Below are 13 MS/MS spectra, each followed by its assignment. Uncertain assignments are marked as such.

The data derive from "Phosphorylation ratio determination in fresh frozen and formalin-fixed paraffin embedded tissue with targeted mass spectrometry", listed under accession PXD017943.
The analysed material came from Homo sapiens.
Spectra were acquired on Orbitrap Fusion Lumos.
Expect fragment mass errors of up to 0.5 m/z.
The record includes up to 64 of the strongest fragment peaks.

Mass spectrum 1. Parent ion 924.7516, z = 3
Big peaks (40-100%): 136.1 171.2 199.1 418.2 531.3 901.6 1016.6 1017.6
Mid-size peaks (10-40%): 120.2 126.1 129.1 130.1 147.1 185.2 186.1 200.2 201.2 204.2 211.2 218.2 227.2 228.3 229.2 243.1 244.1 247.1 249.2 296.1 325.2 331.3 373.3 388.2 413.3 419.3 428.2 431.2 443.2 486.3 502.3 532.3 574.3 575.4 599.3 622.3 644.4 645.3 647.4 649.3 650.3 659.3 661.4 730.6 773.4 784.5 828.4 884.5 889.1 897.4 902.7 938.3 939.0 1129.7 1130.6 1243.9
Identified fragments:
147.1,y_1 +K
218.2,y_2 +A
331.3,y_3 +L
418.2,y_4 +S
531.3,y_5 +L
644.4,y_6 +L
773.4,y_7 +E
901.6,y_8 +Q
1016.6,y_9 +D
1129.7,y_10 +L
199.1,b_2 +VV
129.1,y_1-H2O
884.5,y_8-NH3
171.2,a_2
486.3,a_5
419.3,y_4 M+1
532.3,y_5 M+1
902.7,y_8 M+1
1017.6,y_9 M+1
Likeliest peptide: VVIDSDTEDS[+79.9663]GSDENLDQELLSLAK (prob. 0.30) or VVIDS[+79.9663]DTEDSGSDENLDQELLSLAK (prob. 0.30) or VVIDSDTEDSGS[+79.9663]DENLDQELLSLAK (prob. 0.25) or VVIDSDT[+79.9663]EDSGSDENLDQELLSLAK (prob. 0.15)
Too few site-determining ions to place the modification firmly.

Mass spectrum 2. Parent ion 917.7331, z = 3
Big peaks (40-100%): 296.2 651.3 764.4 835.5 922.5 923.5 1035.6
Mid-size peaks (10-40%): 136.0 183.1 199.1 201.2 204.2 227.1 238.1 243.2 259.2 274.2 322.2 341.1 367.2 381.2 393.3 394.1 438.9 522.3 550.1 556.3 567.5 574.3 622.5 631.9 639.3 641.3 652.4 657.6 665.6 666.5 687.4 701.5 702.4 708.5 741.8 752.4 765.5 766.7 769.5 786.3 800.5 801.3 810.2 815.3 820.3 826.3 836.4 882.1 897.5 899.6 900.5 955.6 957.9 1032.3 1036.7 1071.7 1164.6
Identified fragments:
322.2,y_2 +FR
393.3,y_3 +A
522.3,y_4 +E
651.3,y_5 +E
764.4,y_6 +L
835.5,y_7 +A
922.5,y_8 +S
1035.6,y_9 +L
1164.6,y_10 +E
1071.7,y_21(2+)
701.5,y_13-H3PO4(2+)
183.1,b_2-H3PO4
296.2,b_3-H3PO4
641.3,b_6-H3PO4
652.4,y_5 M+1
765.5,y_6 M+1
836.4,y_7 M+1
923.5,y_8 M+1
1036.7,y_9 M+1
Likeliest peptide: LS[+79.9663]LESEGAGEGAAAS[+79.9663]PELSALEEAFR (prob. 0.60) or LSLES[+79.9663]EGAGEGAAAS[+79.9663]PELSALEEAFR (prob. 0.40)
Too few site-determining ions to place the modification firmly.

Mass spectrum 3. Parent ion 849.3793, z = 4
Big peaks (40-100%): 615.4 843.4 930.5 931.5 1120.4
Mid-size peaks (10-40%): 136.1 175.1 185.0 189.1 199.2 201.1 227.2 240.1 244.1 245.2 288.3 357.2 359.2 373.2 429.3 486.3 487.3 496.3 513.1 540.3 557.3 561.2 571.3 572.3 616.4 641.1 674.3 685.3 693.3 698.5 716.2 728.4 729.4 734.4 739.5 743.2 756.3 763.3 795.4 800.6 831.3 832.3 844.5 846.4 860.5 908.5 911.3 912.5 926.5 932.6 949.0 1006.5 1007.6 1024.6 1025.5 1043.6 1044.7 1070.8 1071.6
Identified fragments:
175.1,y_1 +R
288.3,y_2 +I
359.2,y_3 +A
487.3,y_4 +Q
615.4,y_5 +Q
728.4,y_6 +I
843.4,y_7 +D
930.5,y_8 +S
1043.6,y_9 +L
189.1,b_2 +TS
716.2,b_7
831.3,b_8 +D
1120.4,b_20(2+)
846.4,b_9-H3PO4
860.5,b_16-H2O(2+)
949.0,b_18-H3PO4(2+)
734.4,b_14-H3PO4(2+) or y_19(3+)
136.1,imm(Y)
616.4,y_5 M+1
729.4,y_6 M+1
844.5,y_7 M+1
931.5,y_8 M+1
1044.7,y_9 M+1
Likeliest peptide: TSSGS[+79.9663]DTDIYSFHSATEQEDLLSDIQQAIR (prob. 0.35) or TSS[+79.9663]GSDTDIYSFHSATEQEDLLSDIQQAIR (prob. 0.30) or TSSGSDT[+79.9663]DIYSFHSATEQEDLLSDIQQAIR (prob. 0.10) or T[+79.9663]SSGSDTDIYSFHSATEQEDLLSDIQQAIR (prob. 0.05) or another sequence or form (prob. 0.20)
Too few site-determining ions to place the modification firmly.

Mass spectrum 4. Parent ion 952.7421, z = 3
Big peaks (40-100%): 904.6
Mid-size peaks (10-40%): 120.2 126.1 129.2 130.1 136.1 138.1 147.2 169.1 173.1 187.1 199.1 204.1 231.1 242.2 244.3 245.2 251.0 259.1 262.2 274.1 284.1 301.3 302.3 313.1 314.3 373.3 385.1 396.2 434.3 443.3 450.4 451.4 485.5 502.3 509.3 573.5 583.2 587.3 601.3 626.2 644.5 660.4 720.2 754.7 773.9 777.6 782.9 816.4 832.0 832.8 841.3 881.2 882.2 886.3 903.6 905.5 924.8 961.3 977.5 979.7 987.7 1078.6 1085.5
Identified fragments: -
Likeliest peptide: unidentified

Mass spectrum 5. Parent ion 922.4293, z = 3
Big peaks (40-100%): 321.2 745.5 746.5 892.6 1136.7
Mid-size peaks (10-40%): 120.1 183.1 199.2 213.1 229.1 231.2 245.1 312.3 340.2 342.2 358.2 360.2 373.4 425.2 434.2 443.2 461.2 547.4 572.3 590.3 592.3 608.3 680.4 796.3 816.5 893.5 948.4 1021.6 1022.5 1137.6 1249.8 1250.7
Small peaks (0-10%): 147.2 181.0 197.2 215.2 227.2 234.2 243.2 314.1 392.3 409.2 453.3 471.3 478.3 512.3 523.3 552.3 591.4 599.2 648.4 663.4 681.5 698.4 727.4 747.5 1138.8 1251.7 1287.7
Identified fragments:
147.2,y_1 +K
234.2,y_2 +S
321.2,y_3 +S
434.2,y_4 +I
547.4,y_5 +L
648.4,y_6 +T
745.5,y_7 +P
373.4,y_7(2+)
892.6,y_8 +F
1021.6,y_9 +E
1136.7,y_10 +D
1249.8,y_11 +I
231.2,b_2 +ET
360.2,b_3 +E
461.2,b_4 +T
608.3,b_5 +F
727.4,y_7-H2O
213.1,b_2-H2O
342.2,b_3-H2O
443.2,b_4-H2O
590.3,b_5-H2O
120.1,imm(F)
591.4,b_5-H2O M+1
893.5,y_8 M+1
1022.5,y_9 M+1
1137.6,y_10 M+1
1250.7,y_11 M+1
Likeliest peptide: ETETFSDSS[+79.9663]PIEIIDEFPTLISSK (prob. 0.75) or ETETFSDS[+79.9663]SPIEIIDEFPTLISSK (prob. 0.15) or ETETFS[+79.9663]DSSPIEIIDEFPTLISSK (prob. 0.05)
Too few site-determining ions to place the modification firmly.

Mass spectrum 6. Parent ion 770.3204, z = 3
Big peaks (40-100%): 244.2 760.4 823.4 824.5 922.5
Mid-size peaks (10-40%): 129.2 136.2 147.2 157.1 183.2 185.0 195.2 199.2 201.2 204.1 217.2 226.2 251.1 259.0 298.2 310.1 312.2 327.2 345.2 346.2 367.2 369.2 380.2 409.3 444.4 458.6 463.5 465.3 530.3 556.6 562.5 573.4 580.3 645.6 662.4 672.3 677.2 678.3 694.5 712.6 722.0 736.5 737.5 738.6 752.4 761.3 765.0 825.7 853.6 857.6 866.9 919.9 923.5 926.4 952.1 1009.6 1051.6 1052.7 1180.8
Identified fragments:
147.2,y_1 +K
244.2,y_2 +P
345.2,y_3 +T
444.4,y_4 +V
573.4,y_5 +E
736.5,y_6 +Y
823.4,y_7 +S
922.5,y_8 +V
1051.6,y_9 +E
185.0,b_2 +SP
298.2,b_3 +L
465.3,b_4 +S[+79.9663]
694.5,b_12(2+)
226.2,y_2-H2O
367.2,b_4-H3PO4
760.4,b_7-H3PO4
645.6,b_12-H3PO4(2+)
157.1,a_2
136.2,imm(Y)
737.5,y_6 M+1
824.5,y_7 M+1
923.5,y_8 M+1
1052.7,y_9 M+1
Likeliest peptide: SPLS[+79.9663]PDT[+79.9663]PSSEEVSYEVTPK (prob. 0.75) or SPLS[+79.9663]PDTPS[+79.9663]SEEVSYEVTPK (prob. 0.10) or SPLS[+79.9663]PDTPSS[+79.9663]EEVSYEVTPK (prob. 0.10)
Too few site-determining ions to place the modification firmly.

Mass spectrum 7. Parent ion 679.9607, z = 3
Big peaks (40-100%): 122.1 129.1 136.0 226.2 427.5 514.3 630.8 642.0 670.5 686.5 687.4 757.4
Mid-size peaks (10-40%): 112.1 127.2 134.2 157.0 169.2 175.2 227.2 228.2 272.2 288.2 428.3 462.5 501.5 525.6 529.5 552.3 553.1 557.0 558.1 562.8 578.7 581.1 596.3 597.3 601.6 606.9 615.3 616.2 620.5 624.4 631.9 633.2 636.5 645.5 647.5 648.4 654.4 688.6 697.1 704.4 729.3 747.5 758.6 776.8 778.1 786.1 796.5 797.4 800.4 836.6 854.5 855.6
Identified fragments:
175.2,y_1 +R
288.2,y_2 +I
514.3,y_4 +PE
615.3,y_5 +T
686.5,y_6 +A
757.4,y_7 +A
854.5,y_8 +P
654.4,y_13(2+)
633.2,b_6-H3PO4
272.2,a_3
647.5,parent-H3PO4(3+)
Likeliest peptide: GNKS[+79.9663]PS[+79.9663]PPDGSPAATPEIR (prob. 0.60) or GNKS[+79.9663]PSPPDGS[+79.9663]PAATPEIR (prob. 0.30) or GNKSPS[+79.9663]PPDGS[+79.9663]PAATPEIR (prob. 0.10)
Too few site-determining ions to place the modification firmly.

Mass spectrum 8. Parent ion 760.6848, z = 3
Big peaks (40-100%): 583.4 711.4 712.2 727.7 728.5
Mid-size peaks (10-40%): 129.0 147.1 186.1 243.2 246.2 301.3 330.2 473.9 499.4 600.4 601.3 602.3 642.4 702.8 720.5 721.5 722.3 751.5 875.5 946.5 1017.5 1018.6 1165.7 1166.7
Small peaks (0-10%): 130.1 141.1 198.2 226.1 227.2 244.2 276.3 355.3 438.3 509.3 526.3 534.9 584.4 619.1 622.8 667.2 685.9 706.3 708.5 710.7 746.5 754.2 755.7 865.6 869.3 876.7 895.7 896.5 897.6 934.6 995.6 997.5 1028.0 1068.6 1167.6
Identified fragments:
147.1,y_1 +K
301.3,y_3 +PG
642.4,y_6 +PDE
746.5,b_8
875.5,b_9 +E
438.3,b_9(2+)
946.5,b_10 +A
473.9,b_10(2+)
1017.5,b_11 +A
509.3,b_11(2+)
712.2,b_22(3+)
129.0,y_1-H2O
896.5,y_9-H3PO4
997.5,y_10-H3PO4
499.4,y_10-H3PO4(2+)
1068.6,y_11-H3PO4
534.9,y_11-H3PO4(2+)
1165.7,y_12-H3PO4
583.4,y_12-H3PO4(2+)
619.1,y_13-H3PO4(2+)
895.7,y_18-H2O(2+)
934.6,y_20-H3PO4(2+)
355.3,b_4-NH3
186.1,b_2 or y_2-H2O
728.5,parent-H3PO4(3+)
1166.7,y_12-H3PO4 M+1
Likeliest peptide: KGEGTTTAEAAPATGS[+79.9663]KPDEPGK (prob. 0.85) or KGEGTTTAEAAPAT[+79.9663]GSKPDEPGK (prob. 0.15)
Too few site-determining ions to place the modification firmly.

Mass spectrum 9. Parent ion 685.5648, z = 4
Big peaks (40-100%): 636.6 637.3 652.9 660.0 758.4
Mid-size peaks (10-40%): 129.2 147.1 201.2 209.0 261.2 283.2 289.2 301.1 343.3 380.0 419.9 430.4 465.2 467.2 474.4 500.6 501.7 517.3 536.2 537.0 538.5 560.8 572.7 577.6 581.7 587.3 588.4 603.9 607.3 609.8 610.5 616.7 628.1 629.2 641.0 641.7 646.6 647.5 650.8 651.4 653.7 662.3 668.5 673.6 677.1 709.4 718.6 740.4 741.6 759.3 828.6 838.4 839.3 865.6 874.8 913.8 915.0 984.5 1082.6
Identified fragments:
147.1,y_1 +K
517.3,y_5
838.4,y_8 +PGS[+79.9663]
419.9,y_8(2+)
560.8,y_11(2+) +PGQ
652.9,y_13(2+) +PS
662.3,b_7
380.0,b_8(2+) +P
474.4,b_10(2+) +TS
538.5,b_12(2+) +AG
581.7,b_13(2+) +S
718.6,b_16(2+) +SSV
129.2,y_1-H2O
587.3,b_6-H2O
660.0,b_15-H2O(2+)
709.4,b_16-H2O(2+) or b_24-H3PO4(3+)
740.4,y_8-H3PO4 or y_16-H3PO4(2+)
839.3,y_8 M+1
Likeliest peptide: GSHVHSGPTSAGSSSVPSPGQPGS[+79.9663]PSVSK (prob. 0.75) or GSHVHSGPTSAGSSSVPS[+79.9663]PGQPGSPSVSK (prob. 0.10) or GSHVHSGPTSAGSSSVPSPGQPGSPS[+79.9663]VSK (prob. 0.05)
Too few site-determining ions to place the modification firmly.

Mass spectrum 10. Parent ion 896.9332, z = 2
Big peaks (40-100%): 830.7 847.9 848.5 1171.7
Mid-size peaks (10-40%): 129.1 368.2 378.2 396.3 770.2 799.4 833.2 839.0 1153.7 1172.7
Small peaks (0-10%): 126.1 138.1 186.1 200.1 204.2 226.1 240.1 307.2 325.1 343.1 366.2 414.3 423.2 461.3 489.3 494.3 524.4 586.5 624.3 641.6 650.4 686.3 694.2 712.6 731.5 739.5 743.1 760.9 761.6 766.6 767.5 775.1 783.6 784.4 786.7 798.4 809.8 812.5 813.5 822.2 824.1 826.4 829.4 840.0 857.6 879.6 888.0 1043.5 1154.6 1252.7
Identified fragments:
489.3,y_5
829.4,y_8 +PSR
1171.7,y_12
586.5,y_12(2+)
650.4,y_13(2+) +K
770.2,y_16(2+) +PAA
813.5,y_17(2+) +S
423.2,b_4
494.3,b_5 +A
129.1,y_1-H2O
200.1,y_2-H2O
812.5,y_8-NH3
1153.7,y_12-H2O
325.1,b_4-H3PO4
396.3,b_5-H3PO4
524.4,b_6-H3PO4
1043.5,b_11-H2O
739.5,b_16-H3PO4(2+)
775.1,b_17-H3PO4(2+)
847.9,parent-H3PO4(2+)
888.0,parent-H2O(2+)
1154.6,y_12-H2O M+1
1172.7,y_12 M+1
Likeliest peptide: S[+79.9663]SPAAKPGSTPSRPSSAK (prob. 0.55) or SS[+79.9663]PAAKPGSTPSRPSSAK (prob. 0.45)
Too few site-determining ions to place the modification firmly.

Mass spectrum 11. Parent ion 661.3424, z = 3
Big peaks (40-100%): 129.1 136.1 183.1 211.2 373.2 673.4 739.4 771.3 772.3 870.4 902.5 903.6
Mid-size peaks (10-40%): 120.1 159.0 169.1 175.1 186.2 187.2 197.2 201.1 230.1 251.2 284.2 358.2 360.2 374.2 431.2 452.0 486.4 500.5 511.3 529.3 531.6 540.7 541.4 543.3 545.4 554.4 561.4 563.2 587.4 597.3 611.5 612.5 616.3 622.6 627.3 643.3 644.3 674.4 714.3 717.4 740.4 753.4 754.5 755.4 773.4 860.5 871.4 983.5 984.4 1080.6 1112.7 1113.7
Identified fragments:
175.1,y_1 +R
373.2,y_3 +PT
627.3,y_5 +SS[+79.9663]
714.3,y_6 +S
771.3,y_7 +G
870.4,y_8 +V
983.5,y_9 +L
1080.6,y_10 +P
540.7,y_10(2+)
186.2,b_2 +GK
543.3,b_5 +PIF
739.4,b_7 +PV
902.5,b_8 +Y
452.0,b_8(2+)
500.5,b_9(2+) +P
1112.7,b_10 +L
529.3,y_5-H3PO4
616.3,y_6-H3PO4
673.4,y_7-H3PO4
169.1,b_2-NH3
120.1,imm(F)
136.1,imm(Y)
374.2,y_3 M+1
674.4,y_7-H3PO4 M+1
740.4,b_7 M+1
772.3,y_7 M+1
871.4,y_8 M+1
903.6,b_8 M+1
984.4,y_9 M+1
1113.7,b_10 M+1
Likeliest peptide: GKPIFPVYPLVGSSS[+79.9663]PTR (prob. 0.55) or GKPIFPVYPLVGSS[+79.9663]SPTR (prob. 0.40)
Too few site-determining ions to place the modification firmly.

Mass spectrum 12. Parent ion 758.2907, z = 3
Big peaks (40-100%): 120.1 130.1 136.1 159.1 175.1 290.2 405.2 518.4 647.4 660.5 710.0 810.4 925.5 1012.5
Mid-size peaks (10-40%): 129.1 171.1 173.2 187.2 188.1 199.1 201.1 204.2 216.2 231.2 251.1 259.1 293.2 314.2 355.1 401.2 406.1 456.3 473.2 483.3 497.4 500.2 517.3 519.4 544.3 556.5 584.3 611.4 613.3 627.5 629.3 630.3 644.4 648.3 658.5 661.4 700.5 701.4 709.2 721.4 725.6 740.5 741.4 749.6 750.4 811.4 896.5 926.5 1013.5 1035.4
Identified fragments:
175.1,y_1 +R
290.2,y_2 +D
405.2,y_3 +D
518.4,y_4 +I
647.4,y_5 +E
810.4,y_6 +Y
925.5,y_7 +D
1012.5,y_8 +S
216.2,b_2 +NT
544.3,b_4 +FT[+79.9663]
629.3,y_5-H2O
630.3,y_5-NH3
199.1,b_2-NH3
517.3,b_5-H3PO4
188.1,a_2
120.1,imm(F)
136.1,imm(Y)
159.1,imm(W)
519.4,y_4 M+1
648.3,y_5 M+1
811.4,y_6 M+1
926.5,y_7 M+1
1013.5,y_8 M+1
Likeliest peptide: NTFT[+79.9663]AWSDEESDYEIDDR (prob. 0.80) or NT[+79.9663]FTAWSDEESDYEIDDR (prob. 0.10) or NTFTAWS[+79.9663]DEESDYEIDDR (prob. 0.05)
Too few site-determining ions to place the modification firmly.

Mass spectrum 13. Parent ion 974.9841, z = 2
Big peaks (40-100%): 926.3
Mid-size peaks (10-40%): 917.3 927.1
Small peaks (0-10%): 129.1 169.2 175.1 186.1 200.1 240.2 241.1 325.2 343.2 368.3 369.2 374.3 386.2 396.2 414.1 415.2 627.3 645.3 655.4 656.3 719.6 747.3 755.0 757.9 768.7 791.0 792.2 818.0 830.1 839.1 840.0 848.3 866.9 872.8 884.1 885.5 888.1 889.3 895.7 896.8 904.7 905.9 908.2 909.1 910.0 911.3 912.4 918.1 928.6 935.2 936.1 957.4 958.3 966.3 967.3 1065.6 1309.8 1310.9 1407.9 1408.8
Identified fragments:
1407.9,y_13
343.2,b_4
414.1,b_5 +A
1309.8,y_13-H3PO4
175.1,b_2 or y_1
926.3,parent-H3PO4(2+)
415.2,b_5 M+1
1310.9,y_13-H3PO4 M+1
1408.8,y_13 M+1
Likeliest peptide: SSPAAKPGSTPS[+79.9663]RPSSAKR (prob. 0.50) or SSPAAKPGST[+79.9663]PSRPSSAKR (prob. 0.20) or SSPAAKPGSTPSRPSS[+79.9663]AKR (prob. 0.15) or SSPAAKPGS[+79.9663]TPSRPSSAKR (prob. 0.10)
Too few site-determining ions to place the modification firmly.